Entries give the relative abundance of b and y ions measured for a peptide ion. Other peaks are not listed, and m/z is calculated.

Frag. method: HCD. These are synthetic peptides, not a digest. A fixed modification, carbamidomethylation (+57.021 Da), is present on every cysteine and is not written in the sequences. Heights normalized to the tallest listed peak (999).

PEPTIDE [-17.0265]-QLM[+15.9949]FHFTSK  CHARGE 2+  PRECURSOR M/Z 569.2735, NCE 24
147.113 290 y1+
225.123 10 b2+
234.145 400 y2+
310.164 20 y5++
335.193 559 y3+
372.159 999 b3+
383.698 60 y6++
457.215 440 y7++
482.261 739 y4+
513.758 20 y8++
519.227 60 b4+
619.320 609 y5+
656.286 440 b5+
766.388 410 y6+
803.354 240 b6+
904.402 180 b7+
913.424 20 y7+
991.434 140 b8+

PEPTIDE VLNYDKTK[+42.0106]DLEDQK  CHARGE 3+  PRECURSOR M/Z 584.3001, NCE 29
147.113 50 y1+
213.160 250 b2+
275.171 190 y2+
327.203 50 b3+
390.198 90 y3+
519.241 60 y4+
573.804 80 y9++
631.317 160 y10++
632.325 110 y5+
712.849 260 y11++
747.352 110 y6+
769.870 999 y12++
826.412 310 y13++
917.457 70 y7+
1018.505 130 y8+
1146.600 40 y9+
1261.627 50 y10+

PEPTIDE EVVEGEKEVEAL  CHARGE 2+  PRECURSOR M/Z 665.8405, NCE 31
132.102 470 y1+
203.139 539 y2+
229.118 999 b2+
328.187 150 b3+
332.182 60 y3+
771.388 170 b7+
874.452 300 y8+
900.431 330 b8+
999.499 260 b9+
1003.494 340 y9+
1102.563 300 y10+
1128.542 190 b10+
1199.579 100 b11+

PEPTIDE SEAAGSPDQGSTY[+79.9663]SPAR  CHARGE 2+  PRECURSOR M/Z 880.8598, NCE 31
175.119 50 y1+
217.082 200 b2+
288.119 350 b3+
343.209 140 y3+
359.156 80 b4+
416.178 50 b5+
430.241 140 y4+
503.210 100 b6+
523.719 30 y9++
629.759 689 y11++
673.271 240 y5+
701.785 40 y13++
737.304 70 y14++
772.823 70 y15++
774.318 150 y6+
843.348 30 b9+
861.350 160 y7+
900.369 40 b10+
918.372 400 y8+
1046.430 40 y9+
1161.457 120 y10+
1258.510 999 y11+
1345.542 90 y12+
1402.563 200 y13+
1473.601 40 y14+
1544.638 20 y15+

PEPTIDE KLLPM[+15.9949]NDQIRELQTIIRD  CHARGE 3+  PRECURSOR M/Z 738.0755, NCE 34
134.045 49 y1+
242.186 195 b2+
290.146 49 y2+
355.270 487 b3+
403.230 24 y3+
516.314 24 y4+
572.328 24 y9++
617.362 24 y5+
628.870 49 y10++
677.861 49 b11++
692.899 487 y11++
745.420 49 y6+
750.412 49 y12++
807.434 219 y13++
828.428 24 b7+
848.956 244 b14++
858.504 73 y7+
880.952 122 y14++
929.478 999 y15++
986.020 268 y16++
987.547 73 y8+
1042.562 122 y17++

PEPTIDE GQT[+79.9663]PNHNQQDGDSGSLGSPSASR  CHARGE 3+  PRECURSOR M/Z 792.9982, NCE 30
175.119 40 y1+
186.087 150 b2+
259.140 50 y5++
262.151 30 y2+
333.188 30 y3+
367.101 90 b3+
420.220 30 y4+
479.182 40 b8++
517.273 380 y5+
543.212 30 b9++
600.725 30 b10++
604.305 240 y6+
629.236 30 b11++
661.326 999 y7+
686.749 40 b12++
730.265 20 b13++
774.410 260 y8+
802.292 40 b15++
829.299 40 b7+
861.442 220 y9+
900.399 50 y18++
918.464 260 y10+
957.357 50 b8+
1005.496 180 y11+
1005.947 60 y20++
1085.416 40 b9+
1120.523 40 y12+
1177.544 60 y13+
1292.571 50 y14+
1372.491 20 b12+

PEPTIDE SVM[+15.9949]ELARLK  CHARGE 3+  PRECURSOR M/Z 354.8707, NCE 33
147.113 440 y1+
187.108 230 b2+
244.171 50 y4++
260.197 100 y2+
300.713 90 y5++
334.143 30 b3+
365.235 60 y6++
416.298 160 y3+
438.752 130 y7++
487.335 929 y4+
600.419 999 y5+
729.462 559 y6+
876.497 40 y7+

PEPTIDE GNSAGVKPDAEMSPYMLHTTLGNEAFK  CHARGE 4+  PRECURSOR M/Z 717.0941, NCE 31
147.113 250 y1+
172.072 719 b2+
259.104 300 b3+
294.181 390 y2+
330.141 50 b4+
365.218 230 y3+
486.231 50 b6+
494.261 50 y4+
541.273 519 y14+++
559.285 280 y10++
570.284 80 y15+++
608.304 50 y5+
615.828 100 y11++
629.291 60 b18+++
665.325 420 y6+
681.348 150 y12++
751.350 80 y20+++
753.358 40 b22+++
762.879 190 y13++
778.409 220 y7+
794.049 120 y21+++
811.406 999 y14++
826.405 70 b9+
834.386 30 b24+++
846.079 100 y23+++
854.922 519 y15++
869.758 90 y24+++
879.457 380 y8+
897.442 100 b10+
898.768 150 y25+++
920.442 220 y16++
980.505 639 y9+
984.963 60 y17++
1020.482 100 y18++
1026.485 330 b11+
1044.480 70 b20++
1077.995 70 y19++
1117.564 699 y10+
1126.522 509 y20++
1157.526 80 b12+
1230.648 220 y11+
1244.558 50 b13+
1361.688 80 y12+
1524.752 30 y13+
1621.804 100 y14+
1708.836 30 y15+

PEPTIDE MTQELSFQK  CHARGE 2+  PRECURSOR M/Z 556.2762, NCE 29
147.113 220 y1+
233.095 470 b2+
275.171 220 y2+
311.682 50 y5++
361.154 80 b3+
422.240 290 y3+
440.232 110 y7++
490.197 140 b4+
490.756 190 y8++
509.272 709 y4+
603.281 30 b5+
622.356 589 y5+
751.398 999 y6+
879.457 909 y7+
980.505 709 y8+

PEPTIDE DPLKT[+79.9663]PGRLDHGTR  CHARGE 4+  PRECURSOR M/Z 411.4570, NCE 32
175.119 160 y1+
213.087 120 b2+
235.627 120 y4++
276.167 50 y2+
326.171 50 b3+
333.188 430 y3+
336.849 699 y9+++
353.518 30 b9+++
439.886 90 y11+++
454.266 20 b4+
456.244 230 y8++
470.247 500 y4+
477.580 70 y12+++
504.770 999 y9++
509.931 40 y13+++
529.773 40 b9++
585.274 20 y5+

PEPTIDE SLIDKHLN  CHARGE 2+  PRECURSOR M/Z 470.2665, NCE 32
201.123 655 b2+
246.145 425 y2+
347.698 195 b6++
370.208 161 y6++
426.751 195 y7++
626.326 126 y5+
694.388 597 b6+
739.410 999 y6+

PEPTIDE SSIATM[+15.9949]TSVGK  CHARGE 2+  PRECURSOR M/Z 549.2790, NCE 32
147.113 40 y1+
175.071 190 b2+
204.134 190 y2+
288.155 180 b3+
303.203 70 y3+
359.193 60 b4+
370.186 70 y7++
390.235 110 y4+
405.705 40 y8++
462.247 90 y9++
491.282 140 y5+
607.276 20 b6+
638.318 170 y6+
739.365 609 y7+
810.403 999 y8+
923.487 150 y9+

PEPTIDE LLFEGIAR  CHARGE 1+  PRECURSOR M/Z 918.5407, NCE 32
175.119 589 y1+
227.175 240 b2+
246.156 90 y2+
359.240 40 y3+
374.244 150 b3+
416.262 999 y4+
503.286 50 b4+
545.304 70 y5+
560.308 310 b5+
673.392 110 b6+
692.373 60 y6+
805.457 60 y7+